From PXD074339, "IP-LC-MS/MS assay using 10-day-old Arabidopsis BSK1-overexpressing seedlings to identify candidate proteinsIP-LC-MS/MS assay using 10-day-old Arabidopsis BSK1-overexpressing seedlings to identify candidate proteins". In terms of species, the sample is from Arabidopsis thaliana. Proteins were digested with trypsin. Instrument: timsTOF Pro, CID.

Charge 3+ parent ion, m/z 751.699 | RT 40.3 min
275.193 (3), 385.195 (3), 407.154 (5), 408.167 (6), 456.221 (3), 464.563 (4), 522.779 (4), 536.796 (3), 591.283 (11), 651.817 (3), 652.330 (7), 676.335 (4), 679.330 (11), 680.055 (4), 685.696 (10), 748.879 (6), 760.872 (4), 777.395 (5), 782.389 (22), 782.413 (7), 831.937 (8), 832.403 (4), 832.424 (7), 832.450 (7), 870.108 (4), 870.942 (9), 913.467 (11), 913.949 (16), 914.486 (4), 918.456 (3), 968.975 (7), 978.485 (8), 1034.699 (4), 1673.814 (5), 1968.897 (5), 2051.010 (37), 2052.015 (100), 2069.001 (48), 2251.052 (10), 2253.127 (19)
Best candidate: ALDQYVNFTEQREELQNR (weak, 60%); alternatively anything else (weak, 40%)
Fragment matches:
275.193 3 unknown
385.195 3 unknown
407.154 5 DQY internal
408.167 6 unknown
456.221 3 unknown
464.563 4 unknown
522.779 4 unknown
536.796 3 unknown
591.283 11 b5
651.817 3 y10++
652.330 7 unknown
676.335 4 unknown
679.330 11 unknown
680.055 4 unknown
685.696 10 unknown
748.879 6 unknown
760.872 4 unknown
777.395 5 unknown
782.389 22 y12++
782.413 7 unknown
831.937 8 unknown
832.403 4 unknown
832.424 7 unknown
832.450 7 unknown
870.108 4 unknown
870.942 9 unknown
913.467 11 unknown
913.949 16 unknown
914.486 4 unknown
918.456 3 unknown
968.975 7 y15-NH3++
978.485 8 unknown
1034.699 4 unknown
1673.814 5 unknown
1968.897 5 unknown
2051.010 37 unknown
2052.015 100 unknown
2069.001 48 y16
2251.052 10 unknown
2253.127 19 unknown